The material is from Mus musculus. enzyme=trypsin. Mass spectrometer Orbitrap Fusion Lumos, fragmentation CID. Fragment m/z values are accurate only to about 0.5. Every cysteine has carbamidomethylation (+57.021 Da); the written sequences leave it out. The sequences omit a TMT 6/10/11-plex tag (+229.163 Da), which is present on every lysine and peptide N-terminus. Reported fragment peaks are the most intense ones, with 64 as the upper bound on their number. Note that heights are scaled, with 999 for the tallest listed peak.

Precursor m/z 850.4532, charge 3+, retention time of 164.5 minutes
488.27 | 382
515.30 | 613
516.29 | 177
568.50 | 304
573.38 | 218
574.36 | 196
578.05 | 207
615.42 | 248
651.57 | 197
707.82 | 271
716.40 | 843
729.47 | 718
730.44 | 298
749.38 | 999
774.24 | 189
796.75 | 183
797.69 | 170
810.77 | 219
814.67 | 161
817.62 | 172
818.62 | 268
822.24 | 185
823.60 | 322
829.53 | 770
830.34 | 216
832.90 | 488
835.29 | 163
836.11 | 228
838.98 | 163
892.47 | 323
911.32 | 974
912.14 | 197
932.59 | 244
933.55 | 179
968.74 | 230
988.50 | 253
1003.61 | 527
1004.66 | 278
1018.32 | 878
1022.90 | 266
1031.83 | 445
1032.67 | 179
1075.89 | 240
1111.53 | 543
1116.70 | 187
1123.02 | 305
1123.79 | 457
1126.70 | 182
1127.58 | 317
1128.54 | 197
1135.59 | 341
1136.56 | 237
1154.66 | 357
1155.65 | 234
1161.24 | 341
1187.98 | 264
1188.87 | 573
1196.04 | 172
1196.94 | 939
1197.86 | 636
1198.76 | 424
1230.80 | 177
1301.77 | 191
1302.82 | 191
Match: VADVDYNELANIASKPSER (90%)
Share of listed intensity explained: 46%
Taxon: Mus musculus
Order not shown by the fragments: N7-E8, S14-K15, P16-S17, E18-R19
Identified fragments:
| m/z | ion |
|---|---|
| 488.27 | y4 |
| 932.59 | y6 |
| 1003.61 | y7 |
| 1116.70 | y8 |
| 1230.80 | y9 |
| 1301.77 | y10 |
| 829.53 | y13(2+) |
| 911.32 | y14(2+) |
| 968.74 | y15(2+) |
| 1018.32 | y16(2+) |
| 1075.89 | y17(2+) |
| 1111.53 | y18(2+) |
| 515.30 | b3 |
| 729.47 | b5 |
| 892.47 | b6 |
| 1135.59 | b8 |
| 774.24 | b12(2+) |
| 1031.83 | b15(2+) |
| 1123.79 | b17(2+) |
| 988.50 | b7-H2O |
| 651.57 | y10(2+) or b10-H2O(2+) |
| 516.29 | b3 M+1 |
| 730.44 | b5 M+1 |
| 933.55 | y6 M+1 |
| 1004.66 | y7 M+1 |
| 1136.56 | b8 M+1 |
| 1302.82 | y10 M+1 |